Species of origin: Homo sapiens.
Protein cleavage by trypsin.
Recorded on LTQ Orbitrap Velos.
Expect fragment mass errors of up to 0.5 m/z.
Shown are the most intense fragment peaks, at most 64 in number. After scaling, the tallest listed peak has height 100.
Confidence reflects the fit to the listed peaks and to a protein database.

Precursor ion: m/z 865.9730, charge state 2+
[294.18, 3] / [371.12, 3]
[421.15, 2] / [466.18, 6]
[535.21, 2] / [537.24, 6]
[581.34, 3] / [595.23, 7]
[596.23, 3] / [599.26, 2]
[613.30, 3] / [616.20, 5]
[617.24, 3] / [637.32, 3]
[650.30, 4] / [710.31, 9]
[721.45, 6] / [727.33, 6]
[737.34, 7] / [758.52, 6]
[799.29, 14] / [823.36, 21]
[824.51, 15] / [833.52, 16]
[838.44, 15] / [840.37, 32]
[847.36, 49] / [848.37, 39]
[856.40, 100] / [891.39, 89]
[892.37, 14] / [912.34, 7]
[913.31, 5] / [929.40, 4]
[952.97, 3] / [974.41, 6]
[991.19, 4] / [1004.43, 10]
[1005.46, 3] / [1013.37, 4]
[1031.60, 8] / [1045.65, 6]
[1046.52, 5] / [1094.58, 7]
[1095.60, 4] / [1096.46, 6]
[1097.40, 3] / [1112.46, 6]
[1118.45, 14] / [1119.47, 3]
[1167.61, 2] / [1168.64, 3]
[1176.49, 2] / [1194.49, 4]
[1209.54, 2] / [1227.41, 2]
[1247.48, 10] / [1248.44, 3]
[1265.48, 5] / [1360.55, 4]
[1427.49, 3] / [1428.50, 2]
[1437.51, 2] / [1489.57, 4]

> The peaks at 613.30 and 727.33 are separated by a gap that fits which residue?
The observed gap, 114.03, agrees with the residue mass of asparagine (N), 114.04.

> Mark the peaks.
294.18 -> y2 +LR(+6.02) | 537.24 -> y5 +AGD | 650.30 -> y6 +L | 737.34 -> y7 +S | 891.39 -> y9 +PG | 1004.43 -> y10 +L | 1118.45 -> y11 +N | 1247.48 -> y12 +E | 371.12 -> b3 +IQE | 613.30 -> b5 +LE | 727.33 -> b6 +N | 840.37 -> b7 +L | 1194.49 -> b11 | 1265.48 -> b12 +A | 1437.51 -> b14 +GD | 595.23 -> b5-H2O | 710.31 -> b6-NH3 | 823.36 -> b7-NH3 | 1176.49 -> b11-H2O | 892.37 -> y9 13C | 1005.46 -> y10 13C | 1119.47 -> y11 13C | 1248.44 -> y12 13C

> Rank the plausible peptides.
IQELENLPGSLAGDLR(+6.02)
Certainty: secure